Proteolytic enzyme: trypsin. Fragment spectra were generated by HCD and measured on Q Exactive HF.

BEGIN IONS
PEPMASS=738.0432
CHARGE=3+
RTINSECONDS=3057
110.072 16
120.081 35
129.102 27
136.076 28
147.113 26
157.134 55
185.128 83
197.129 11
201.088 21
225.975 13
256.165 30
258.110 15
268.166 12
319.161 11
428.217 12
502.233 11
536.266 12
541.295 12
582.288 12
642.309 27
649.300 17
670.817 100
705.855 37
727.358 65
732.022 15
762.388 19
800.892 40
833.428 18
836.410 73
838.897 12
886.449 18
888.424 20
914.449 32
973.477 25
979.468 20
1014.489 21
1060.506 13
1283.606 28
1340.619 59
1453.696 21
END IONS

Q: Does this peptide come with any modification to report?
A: The answer is no.

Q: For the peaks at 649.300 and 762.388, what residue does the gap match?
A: Difference 113.088, in line with leucine or isoleucine (L/I) (residue mass 113.084).

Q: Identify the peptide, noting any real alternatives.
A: LAAEGVAFIGPDTHAIQAMGDK
Match confidence: near certain

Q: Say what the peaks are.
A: 110.07 = immonium H, 120.08 = immonium F, 129.10 = y1-H2O, 147.11 = y1, 157.13 = a2, 185.13 = b2, 201.09 = internal-AE, 256.17 = b3, 258.11 = internal-AEG, 268.17 = internal-IGP, 319.16 = y3, 536.27 = y10++, 541.30 = b6, 642.31 = y12++, 649.30 = y6, 670.82 = y13++, 727.36 = y14++, 762.39 = y7, 800.89 = y15++, 833.43 = y8, 836.41 = y16++, 914.45 = y18++, 1014.49 = y20++, 1283.61 = y12, 1340.62 = y13, 1453.70 = y14

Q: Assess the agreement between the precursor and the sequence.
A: Calculated m/z: 738.0404; error: +3.8 ppm.

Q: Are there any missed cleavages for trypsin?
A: There are none.